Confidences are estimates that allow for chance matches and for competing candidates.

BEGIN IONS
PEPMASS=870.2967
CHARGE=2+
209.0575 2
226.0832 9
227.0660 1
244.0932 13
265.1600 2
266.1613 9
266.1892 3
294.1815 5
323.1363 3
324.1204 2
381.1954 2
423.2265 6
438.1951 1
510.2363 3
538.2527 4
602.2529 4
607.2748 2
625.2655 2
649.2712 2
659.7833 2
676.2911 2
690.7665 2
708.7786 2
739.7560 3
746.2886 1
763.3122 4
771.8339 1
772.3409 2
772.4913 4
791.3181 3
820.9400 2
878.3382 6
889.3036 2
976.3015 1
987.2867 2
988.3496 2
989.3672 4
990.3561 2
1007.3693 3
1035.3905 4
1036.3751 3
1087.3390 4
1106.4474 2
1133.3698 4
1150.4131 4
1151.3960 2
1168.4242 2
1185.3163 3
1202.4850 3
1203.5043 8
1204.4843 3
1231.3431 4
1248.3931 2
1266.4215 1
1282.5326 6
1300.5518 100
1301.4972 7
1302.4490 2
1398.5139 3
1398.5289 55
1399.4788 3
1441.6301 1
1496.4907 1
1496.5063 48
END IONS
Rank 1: ENPPVEDS(ph)S(ph)DEDDK(+4) (confidence 0.99)
Mods: phosphorylation on S8, phosphorylation on S9 and a SILAC label on K14 | Precursor error: -0.5 ppm | Matched intensity: 46% | Cleavages seen: 6 of 13 | From protein: Dolichyl-diphosphooligosaccharide--protein glycosyltransferase subunit STT3B (STT3B, Q8TCJ2) | Position in protein: 491-504 | Order taken from the database: E1-N2, V5-S9, D13-K14
Fragment assignments:
m/z 226.0832: b2-H2O
m/z 227.0660: b2-NH3
m/z 244.0932: b2
m/z 266.1613: y2
m/z 294.1815: int(PPV)
m/z 323.1363: b3-H2O
m/z 324.1204: b3-NH3
m/z 381.1954: y3
m/z 423.2265: int(PPVE)
m/z 438.1951: b4
m/z 510.2363: y4
m/z 538.2527: int(PPVED)
m/z 625.2655: y5
m/z 649.2712: b6-NH3
m/z 739.7560: y12-H2O²⁺
m/z 763.3122: b7-H2O
m/z 976.3015: y8-H3PO4
m/z 1185.3163: y9-H2O
m/z 1301.4972: y11-H3PO4
m/z 1398.5289: y12-H3PO4
m/z 1496.5063: y12

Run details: Species of origin: Homo sapiens. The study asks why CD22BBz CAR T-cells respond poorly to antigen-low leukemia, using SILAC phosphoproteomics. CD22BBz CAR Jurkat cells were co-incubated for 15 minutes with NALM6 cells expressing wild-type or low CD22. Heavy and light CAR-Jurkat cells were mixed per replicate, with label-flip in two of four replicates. Enzymatic digestion was performed using trypsin. The mass spectrometer was Q Exactive HF-X. The peak lists were processed by MaxQuant, which moves fragments of known charge to their 1+ m/z.